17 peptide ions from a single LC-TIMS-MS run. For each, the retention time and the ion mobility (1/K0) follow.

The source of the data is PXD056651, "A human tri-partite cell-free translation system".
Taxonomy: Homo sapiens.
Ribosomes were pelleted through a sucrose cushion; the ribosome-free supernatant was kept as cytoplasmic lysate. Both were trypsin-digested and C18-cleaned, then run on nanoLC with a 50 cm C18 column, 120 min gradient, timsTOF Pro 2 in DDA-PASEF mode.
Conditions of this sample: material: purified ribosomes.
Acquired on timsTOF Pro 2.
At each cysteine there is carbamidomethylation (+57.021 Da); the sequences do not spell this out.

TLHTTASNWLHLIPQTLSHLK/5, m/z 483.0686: 90.2 min, 1/K0 0.822
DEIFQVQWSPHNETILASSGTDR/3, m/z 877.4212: 85.3 min, 1/K0 0.986
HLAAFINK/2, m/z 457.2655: 33.1 min, 1/K0 0.786
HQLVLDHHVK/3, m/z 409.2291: 13.9 min, 1/K0 0.731
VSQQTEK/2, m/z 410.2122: 3.0 min, 1/K0 0.737
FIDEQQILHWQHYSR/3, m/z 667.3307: 68.7 min, 1/K0 0.924
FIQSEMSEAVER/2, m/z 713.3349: 50.5 min, 1/K0 1.006
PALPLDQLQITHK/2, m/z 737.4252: 70.0 min, 1/K0 1.046
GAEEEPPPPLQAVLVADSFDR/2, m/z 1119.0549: 104.1 min, 1/K0 1.217
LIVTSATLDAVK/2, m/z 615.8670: 67.5 min, 1/K0 0.937
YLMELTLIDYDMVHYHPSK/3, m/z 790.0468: 93.4 min, 1/K0 0.993
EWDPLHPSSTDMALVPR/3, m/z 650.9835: 82.9 min, 1/K0 0.858
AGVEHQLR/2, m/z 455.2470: 10.6 min, 1/K0 0.811
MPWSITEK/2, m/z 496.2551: 56.8 min, 1/K0 0.824
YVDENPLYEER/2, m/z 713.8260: 47.7 min, 1/K0 0.969
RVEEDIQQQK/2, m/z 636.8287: 11.9 min, 1/K0 0.907
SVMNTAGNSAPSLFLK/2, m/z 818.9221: 74.9 min, 1/K0 1.053